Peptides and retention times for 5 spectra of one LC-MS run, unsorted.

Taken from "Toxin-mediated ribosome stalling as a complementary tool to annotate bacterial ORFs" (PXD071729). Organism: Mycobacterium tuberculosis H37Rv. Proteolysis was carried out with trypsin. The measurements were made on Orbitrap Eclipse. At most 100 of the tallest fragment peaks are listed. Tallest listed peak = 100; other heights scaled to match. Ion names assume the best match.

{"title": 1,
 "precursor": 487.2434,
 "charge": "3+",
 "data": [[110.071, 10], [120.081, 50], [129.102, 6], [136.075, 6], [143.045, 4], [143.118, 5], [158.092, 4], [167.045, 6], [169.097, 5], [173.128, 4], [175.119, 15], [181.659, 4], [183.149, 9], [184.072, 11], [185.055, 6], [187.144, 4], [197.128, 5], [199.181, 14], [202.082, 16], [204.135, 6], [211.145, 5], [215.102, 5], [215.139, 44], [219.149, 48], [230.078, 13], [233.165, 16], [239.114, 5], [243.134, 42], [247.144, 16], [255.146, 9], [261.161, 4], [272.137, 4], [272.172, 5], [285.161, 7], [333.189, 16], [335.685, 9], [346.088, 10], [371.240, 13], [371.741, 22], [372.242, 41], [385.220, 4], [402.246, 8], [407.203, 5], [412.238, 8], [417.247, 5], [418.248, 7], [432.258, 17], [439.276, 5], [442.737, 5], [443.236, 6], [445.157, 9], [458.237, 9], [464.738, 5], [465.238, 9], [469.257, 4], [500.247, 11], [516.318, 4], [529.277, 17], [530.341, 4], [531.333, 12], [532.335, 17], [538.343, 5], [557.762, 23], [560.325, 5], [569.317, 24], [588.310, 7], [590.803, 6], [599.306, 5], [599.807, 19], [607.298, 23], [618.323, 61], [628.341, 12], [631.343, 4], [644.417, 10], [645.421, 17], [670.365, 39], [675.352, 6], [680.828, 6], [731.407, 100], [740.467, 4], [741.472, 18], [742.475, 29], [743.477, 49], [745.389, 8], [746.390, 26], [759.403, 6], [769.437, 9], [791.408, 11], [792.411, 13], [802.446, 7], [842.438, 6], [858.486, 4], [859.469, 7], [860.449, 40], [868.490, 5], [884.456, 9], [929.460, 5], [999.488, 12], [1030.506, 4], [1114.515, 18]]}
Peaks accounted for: 175.12 y(1) +R, 333.19 y(3) +TG, 432.26 y(4) +V, 569.32 y(5) +H, 285.16 y(5)^2, 670.37 y(6) +T, 335.69 y(6)^2, 769.44 y(7) +V, 385.22 y(7)^2, 884.46 y(8) +D, 442.74 y(8)^2, 999.49 y(9) +D, 500.25 y(9)^2, 1114.52 y(10) +D, 557.76 y(10)^2, 607.30 y(11)^2 +V, 680.83 y(12)^2 +F, 247.14 b(2) +VF, 158.09 y(1)-NH3, 219.15 a(2), 346.09 internal-DDD, 445.16 internal-VDDD, 110.07 imm(H), 120.08 imm(F)
Match: VFVDDDVTHVTGR, 99%
Apparently also in the isolation window: IFPATHYVAGPER (3+, m/z 486.59): 261.16 b(2), 458.24 y(4), 529.28 y(5), 628.34 y(6), 791.41 y(7)
tR = 61.1 min

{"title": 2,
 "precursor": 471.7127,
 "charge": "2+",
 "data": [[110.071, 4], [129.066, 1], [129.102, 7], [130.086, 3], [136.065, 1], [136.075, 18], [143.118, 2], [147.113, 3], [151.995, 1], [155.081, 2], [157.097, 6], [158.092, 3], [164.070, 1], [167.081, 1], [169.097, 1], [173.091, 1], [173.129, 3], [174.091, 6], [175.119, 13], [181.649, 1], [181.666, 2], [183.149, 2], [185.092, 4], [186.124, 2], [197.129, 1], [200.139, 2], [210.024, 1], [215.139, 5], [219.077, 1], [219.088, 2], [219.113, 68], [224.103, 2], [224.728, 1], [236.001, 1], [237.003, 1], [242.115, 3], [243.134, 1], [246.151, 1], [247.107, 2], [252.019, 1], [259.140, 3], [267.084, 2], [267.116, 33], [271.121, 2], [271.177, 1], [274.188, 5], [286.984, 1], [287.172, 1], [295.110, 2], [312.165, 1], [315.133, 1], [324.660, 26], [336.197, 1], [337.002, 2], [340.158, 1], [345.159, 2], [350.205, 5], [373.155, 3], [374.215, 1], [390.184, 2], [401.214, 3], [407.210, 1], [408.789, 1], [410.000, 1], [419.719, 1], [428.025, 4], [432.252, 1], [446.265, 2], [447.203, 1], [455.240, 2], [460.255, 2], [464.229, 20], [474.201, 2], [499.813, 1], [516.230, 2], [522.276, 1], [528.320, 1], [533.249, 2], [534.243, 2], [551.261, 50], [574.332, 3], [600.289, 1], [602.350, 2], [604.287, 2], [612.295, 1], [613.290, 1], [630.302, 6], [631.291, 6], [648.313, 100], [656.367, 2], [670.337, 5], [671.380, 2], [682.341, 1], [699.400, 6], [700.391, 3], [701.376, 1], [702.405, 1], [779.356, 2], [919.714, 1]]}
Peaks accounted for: 175.12 y(1) +R, 407.21 y(3) +MT, 464.23 y(4) +G, 551.26 y(5) +S, 648.31 y(6) +P, 324.66 y(6)^2, 779.36 y(7) +M, 390.18 y(7)^2, 295.11 b(2) +YM, 158.09 y(1)-NH3, 259.14 y(2)-NH3, 447.20 y(4)-NH3, 224.10 y(4)-NH3^2, 533.25 y(5)-H2O, 630.30 y(6)-H2O, 631.29 y(6)-NH3, 267.12 a(2), 157.10 internal-PS-CO, 167.08 internal-PS-H2O, 185.09 internal-PS, 242.12 internal-PSG, 373.16 internal-MPSG, 474.20 internal-PSGMT, 136.08 imm(Y)
Match: YMPSGMTR, 99%
tR = 41.3 min

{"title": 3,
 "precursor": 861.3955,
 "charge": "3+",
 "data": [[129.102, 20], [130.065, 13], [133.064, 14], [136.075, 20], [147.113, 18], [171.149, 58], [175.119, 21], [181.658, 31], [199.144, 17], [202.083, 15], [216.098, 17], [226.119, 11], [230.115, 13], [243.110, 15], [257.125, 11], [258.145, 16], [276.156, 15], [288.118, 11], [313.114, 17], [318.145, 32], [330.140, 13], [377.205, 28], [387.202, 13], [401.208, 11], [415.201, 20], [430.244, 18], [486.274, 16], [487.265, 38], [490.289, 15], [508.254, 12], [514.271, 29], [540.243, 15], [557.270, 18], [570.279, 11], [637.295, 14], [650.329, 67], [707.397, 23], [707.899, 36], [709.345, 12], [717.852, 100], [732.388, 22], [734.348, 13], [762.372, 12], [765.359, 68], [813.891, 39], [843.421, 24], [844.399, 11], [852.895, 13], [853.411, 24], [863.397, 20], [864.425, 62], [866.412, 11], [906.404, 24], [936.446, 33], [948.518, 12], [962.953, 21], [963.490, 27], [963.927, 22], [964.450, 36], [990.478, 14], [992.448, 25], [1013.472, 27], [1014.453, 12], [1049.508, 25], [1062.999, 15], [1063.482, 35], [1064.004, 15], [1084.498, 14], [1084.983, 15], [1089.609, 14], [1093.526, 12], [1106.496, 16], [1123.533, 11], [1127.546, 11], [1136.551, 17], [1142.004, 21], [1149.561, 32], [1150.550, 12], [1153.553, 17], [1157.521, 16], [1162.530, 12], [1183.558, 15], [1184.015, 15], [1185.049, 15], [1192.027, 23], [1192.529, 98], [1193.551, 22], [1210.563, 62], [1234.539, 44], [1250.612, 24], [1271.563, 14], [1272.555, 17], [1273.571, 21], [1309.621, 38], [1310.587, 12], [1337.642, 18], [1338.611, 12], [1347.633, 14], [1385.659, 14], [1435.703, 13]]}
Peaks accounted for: 175.12 y(1) +R, 430.24 y(4) +PGT, 487.27 y(5) +G, 650.33 y(6) +Y, 765.36 y(7) +D, 864.43 y(8) +V, 963.49 y(9) +V, 1149.56 y(11) +GE, 963.93 y(17)^2, 1013.47 y(18)^2 +V, 1063.00 y(19)^2 +V, 202.08 b(2) +SN, 330.14 b(3) +Q, 557.27 b(5) +QV, 637.30 b(11)^2, 313.11 b(3)-NH3, 540.24 b(5)-NH3, 318.15 internal-YGP, 136.08 imm(Y)
Match: SNQQVVFGHEFC[Carbamidomethyl]GEVVDYGPGTR, 99%
Apparently also in the isolation window: TGEPSGGSLADLEEFGR (2+, m/z 861.40): 288.12 b(3), 508.25 y(4), 936.45 y(8), 1250.61 y(12), 1337.64 y(13)
tR = 89.2 min

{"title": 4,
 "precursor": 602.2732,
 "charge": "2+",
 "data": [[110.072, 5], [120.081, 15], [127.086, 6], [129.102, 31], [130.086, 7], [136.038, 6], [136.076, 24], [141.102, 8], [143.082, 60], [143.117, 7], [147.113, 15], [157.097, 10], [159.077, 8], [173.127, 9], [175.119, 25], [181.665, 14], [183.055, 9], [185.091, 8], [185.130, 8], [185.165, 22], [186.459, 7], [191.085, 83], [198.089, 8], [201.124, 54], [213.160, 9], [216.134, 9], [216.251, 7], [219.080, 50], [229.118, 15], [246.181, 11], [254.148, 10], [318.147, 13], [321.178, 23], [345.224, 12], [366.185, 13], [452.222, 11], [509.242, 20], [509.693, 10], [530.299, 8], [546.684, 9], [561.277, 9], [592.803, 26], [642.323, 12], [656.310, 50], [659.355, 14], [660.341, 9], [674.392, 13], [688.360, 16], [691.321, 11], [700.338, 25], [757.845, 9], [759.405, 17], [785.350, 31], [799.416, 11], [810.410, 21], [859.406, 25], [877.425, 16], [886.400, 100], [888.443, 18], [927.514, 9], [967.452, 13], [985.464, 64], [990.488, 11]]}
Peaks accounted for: 147.11 y(1) +K, 321.18 y(3) +SS, 452.22 y(4) +M, 509.24 y(5) +G, 656.31 y(6) +F, 785.35 y(7) +E, 886.40 y(8) +T, 985.46 y(9) +V, 219.08 b(2) +SM, 318.15 b(3) +V, 129.10 y(1)-H2O, 130.09 y(1)-NH3, 216.13 y(2)-H2O, 967.45 y(9)-H2O, 191.09 a(2), 173.13 internal-VT-CO, 201.12 internal-VT, 120.08 imm(F)
Match: SMVTEFGMSSK, 99%
tR = 68.8 min

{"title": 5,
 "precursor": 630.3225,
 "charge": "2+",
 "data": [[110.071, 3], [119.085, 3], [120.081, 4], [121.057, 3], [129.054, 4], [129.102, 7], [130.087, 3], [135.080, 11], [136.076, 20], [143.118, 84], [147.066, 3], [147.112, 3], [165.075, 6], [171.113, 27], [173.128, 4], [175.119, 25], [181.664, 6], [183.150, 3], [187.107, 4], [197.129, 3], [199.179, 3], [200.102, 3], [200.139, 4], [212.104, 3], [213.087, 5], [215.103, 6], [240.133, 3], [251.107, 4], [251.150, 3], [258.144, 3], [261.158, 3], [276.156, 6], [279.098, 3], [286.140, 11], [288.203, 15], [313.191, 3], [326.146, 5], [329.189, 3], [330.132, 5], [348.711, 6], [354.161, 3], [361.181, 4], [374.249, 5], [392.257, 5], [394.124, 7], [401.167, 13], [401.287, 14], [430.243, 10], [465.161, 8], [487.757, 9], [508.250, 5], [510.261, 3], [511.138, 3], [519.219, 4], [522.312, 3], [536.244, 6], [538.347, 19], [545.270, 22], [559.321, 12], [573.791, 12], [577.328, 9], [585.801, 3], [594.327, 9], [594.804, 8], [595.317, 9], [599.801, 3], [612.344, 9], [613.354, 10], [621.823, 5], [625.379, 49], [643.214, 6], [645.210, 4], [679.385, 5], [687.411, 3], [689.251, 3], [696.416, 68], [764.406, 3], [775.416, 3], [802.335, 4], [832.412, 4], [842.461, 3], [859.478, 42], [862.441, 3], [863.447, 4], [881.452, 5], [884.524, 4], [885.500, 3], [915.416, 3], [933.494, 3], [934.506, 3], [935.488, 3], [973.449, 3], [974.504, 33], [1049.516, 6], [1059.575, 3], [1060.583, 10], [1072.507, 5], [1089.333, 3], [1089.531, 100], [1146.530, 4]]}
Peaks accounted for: 175.12 y(1) +R, 288.20 y(2) +L, 401.29 y(3) +L, 538.35 y(4) +H, 625.38 y(5) +S, 313.19 y(5)^2, 696.42 y(6) +A, 348.71 y(6)^2, 859.48 y(7) +Y, 430.24 y(7)^2, 974.50 y(8) +D, 487.76 y(8)^2, 1089.53 y(9) +D, 545.27 y(9)^2, 594.80 y(10)^2 +V, 171.11 b(2) +AV, 286.14 b(3) +D, 401.17 b(4) +D, 679.39 y(6)-NH3, 1072.51 y(9)-NH3, 585.80 y(10)-H2O^2, 143.12 a(2), 258.14 a(3), 187.11 internal-VD-CO, 215.10 internal-VD, 251.15 internal-HL, 279.10 internal-DY, 330.13 internal-VDD, 394.12 internal-DDY, 465.16 internal-DDYA, 110.07 imm(H), 136.08 imm(Y)
Match: AVDDYASHLLR, 99%
tR = 67.9 min